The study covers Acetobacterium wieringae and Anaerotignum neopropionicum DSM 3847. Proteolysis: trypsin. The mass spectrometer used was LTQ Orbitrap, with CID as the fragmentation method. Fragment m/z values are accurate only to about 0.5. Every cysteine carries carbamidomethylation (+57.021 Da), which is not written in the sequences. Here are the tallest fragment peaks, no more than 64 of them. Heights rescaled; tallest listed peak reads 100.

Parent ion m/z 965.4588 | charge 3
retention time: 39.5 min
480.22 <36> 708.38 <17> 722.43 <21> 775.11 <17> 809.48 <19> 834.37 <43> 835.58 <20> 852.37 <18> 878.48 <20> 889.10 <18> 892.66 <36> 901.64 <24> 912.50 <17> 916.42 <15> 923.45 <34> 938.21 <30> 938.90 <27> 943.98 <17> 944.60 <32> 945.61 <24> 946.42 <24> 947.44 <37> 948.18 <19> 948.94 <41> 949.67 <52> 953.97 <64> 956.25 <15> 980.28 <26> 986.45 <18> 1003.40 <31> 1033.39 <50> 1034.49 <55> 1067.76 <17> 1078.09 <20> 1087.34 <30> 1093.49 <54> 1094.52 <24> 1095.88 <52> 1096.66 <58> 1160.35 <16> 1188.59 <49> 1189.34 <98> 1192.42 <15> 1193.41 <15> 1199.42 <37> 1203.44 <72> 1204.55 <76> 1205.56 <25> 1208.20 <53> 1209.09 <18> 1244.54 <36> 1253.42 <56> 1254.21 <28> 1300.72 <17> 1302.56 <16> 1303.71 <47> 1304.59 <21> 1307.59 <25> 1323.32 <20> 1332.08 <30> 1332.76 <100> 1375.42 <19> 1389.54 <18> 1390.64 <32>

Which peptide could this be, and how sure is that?
1. CAGTEGQGEIDLDKIDVLGNSIESVM[+15.9949]K | 90%

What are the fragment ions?
  480.22 y4
  722.43 y6
  809.48 y7
  923.45 y8
  980.28 y9
  1093.49 y10
  1192.42 y11
  1307.59 y12
  775.11 y14 2+
  889.10 y16 2+
  946.42 y17 2+
  1067.76 y19 2+
  1095.88 y20 2+
  1160.35 y21 2+
  1188.59 y22 2+
  1253.42 y23 2+
  1303.71 y24 2+
  1332.08 y25 2+
  852.37 b16 2+
  901.64 b17 2+
  1208.20 b23 2+
  1323.32 y25-H2O 2+
  1078.09 b21-H2O 2+
  986.45 b19 2+ or b10-NH3
  1003.40 b10 or y18 2+
  1087.34 b21 2+ or y20-H2O 2+
  1094.52 y10 M+1